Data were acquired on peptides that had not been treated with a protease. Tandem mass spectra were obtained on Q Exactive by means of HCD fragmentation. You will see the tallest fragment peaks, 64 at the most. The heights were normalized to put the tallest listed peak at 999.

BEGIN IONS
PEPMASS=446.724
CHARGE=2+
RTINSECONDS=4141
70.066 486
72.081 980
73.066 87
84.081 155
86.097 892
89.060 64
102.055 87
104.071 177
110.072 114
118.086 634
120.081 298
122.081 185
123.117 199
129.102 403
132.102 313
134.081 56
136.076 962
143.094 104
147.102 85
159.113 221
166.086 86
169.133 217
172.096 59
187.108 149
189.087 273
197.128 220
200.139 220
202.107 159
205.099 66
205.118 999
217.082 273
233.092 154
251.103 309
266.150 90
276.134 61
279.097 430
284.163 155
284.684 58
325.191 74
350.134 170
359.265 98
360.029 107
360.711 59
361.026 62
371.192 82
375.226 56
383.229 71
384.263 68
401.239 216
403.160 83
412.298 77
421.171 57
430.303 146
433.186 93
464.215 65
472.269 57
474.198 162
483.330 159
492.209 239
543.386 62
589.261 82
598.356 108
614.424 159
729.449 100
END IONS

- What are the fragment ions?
  118.086 (y1 +V); 205.118 (y2 +S); 401.239 (y4 +PV); 217.082 (b2 +SE); 421.171 (b4 +FG); 492.209 (b5 +A); 589.261 (b6 +P); 187.108 (y2-18); 383.229 (y4-18); 403.160 (b4-18); 474.198 (b5-18); 189.087 (a2); 464.215 (a5); 266.150 (internal-PVS-18); 276.134 (internal-FGA); 284.163 (internal-PVS); 70.066 (imm(P)); 72.081 (imm(V)); 102.055 (imm(E)); 120.081 (imm(F))

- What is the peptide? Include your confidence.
  SEFGAPVSV
Match confidence: secure

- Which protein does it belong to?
  Proline-, glutamic acid- and leucine-rich protein 1 (PELP1, Q8IZL8), residues 328 to 336.

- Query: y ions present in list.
  y1, y2 and y4.

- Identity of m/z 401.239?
  The identity of the m/z 401.239 peak is y4: the last 4 residues (PVSV), charge 1+.